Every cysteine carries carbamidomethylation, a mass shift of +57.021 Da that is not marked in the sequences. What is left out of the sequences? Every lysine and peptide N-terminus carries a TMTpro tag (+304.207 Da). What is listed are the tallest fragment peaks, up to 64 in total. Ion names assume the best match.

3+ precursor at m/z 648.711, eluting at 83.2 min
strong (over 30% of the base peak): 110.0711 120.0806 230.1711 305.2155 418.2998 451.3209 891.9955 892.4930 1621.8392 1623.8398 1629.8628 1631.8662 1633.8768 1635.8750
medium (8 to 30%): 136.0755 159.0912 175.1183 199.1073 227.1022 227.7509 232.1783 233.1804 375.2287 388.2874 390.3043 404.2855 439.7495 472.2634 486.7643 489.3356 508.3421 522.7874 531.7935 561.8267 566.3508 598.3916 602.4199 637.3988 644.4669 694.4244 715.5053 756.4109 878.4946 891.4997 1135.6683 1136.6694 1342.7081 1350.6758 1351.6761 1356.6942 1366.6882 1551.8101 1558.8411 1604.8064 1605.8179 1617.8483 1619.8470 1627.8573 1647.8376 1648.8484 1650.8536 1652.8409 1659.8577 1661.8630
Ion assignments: 451.3209: y1+ | 508.3421: y2+ | 1342.7081: y9+ | 418.2998: b1+ | 489.3356: b2+ | 602.4199: b3+ | 715.5053: b4+ | 390.3043: a1+ | 159.0912: immonium W | 305.2155: whole tag
Possible sequences: {"LALLQEQWAGGK plus a sodium ion in place of a proton (+21.982 Da), site not determined": 0.90}
Taxon: Homo sapiens

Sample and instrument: The sample material stems from Homo sapiens. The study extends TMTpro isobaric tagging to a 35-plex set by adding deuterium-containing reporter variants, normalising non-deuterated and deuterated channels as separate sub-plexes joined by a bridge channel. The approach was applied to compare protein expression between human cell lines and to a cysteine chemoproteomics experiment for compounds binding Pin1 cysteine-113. The sample: material: cells. The peptides result from digestion with trypsin. For these spectra the fragmentation method was HCD.